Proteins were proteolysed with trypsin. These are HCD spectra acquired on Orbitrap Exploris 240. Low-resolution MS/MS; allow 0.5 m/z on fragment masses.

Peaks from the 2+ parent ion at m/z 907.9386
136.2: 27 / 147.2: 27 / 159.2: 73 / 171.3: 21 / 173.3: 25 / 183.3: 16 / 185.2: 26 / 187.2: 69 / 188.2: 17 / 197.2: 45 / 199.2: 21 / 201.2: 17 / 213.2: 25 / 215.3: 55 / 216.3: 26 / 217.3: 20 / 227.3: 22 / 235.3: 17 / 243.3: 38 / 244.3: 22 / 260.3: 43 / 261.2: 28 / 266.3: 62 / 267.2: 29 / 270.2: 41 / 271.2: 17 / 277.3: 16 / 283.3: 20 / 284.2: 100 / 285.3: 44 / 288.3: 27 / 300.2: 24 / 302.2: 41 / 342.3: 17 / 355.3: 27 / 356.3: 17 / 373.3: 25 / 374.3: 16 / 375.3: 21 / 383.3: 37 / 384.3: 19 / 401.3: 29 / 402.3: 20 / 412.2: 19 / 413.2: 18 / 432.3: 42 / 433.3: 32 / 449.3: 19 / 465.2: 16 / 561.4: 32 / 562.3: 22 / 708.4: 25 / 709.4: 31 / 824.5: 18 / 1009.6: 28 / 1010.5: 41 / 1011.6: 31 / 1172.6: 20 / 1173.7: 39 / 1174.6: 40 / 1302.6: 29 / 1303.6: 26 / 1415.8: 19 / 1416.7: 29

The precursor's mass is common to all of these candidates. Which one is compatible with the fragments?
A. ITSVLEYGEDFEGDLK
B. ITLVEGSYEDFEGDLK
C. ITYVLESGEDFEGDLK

The peptide is ITSVLEYGEDFEGDLK (A). The b and y ions that match come to 11 for A, 7 for B and 8 for C.

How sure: confident, 99%
Peak annotations: 136.2 [Imm-Y]; 147.2 [y1]; 187.2 [a2]; 197.2 [b2-H2O]; 215.3 [b2]; 243.3 [y2-NH3]; 260.3 [y2]; 284.2 [b3-H2O]; 302.2 [b3]; 373.3 [a4]; 375.3 [y3]; 383.3 [b4-H2O]; 401.3 [b4]; 432.3 [y4]; 561.4 [y5]; 708.4 [y6]; 1009.6 [y9]; 1172.6 [y10]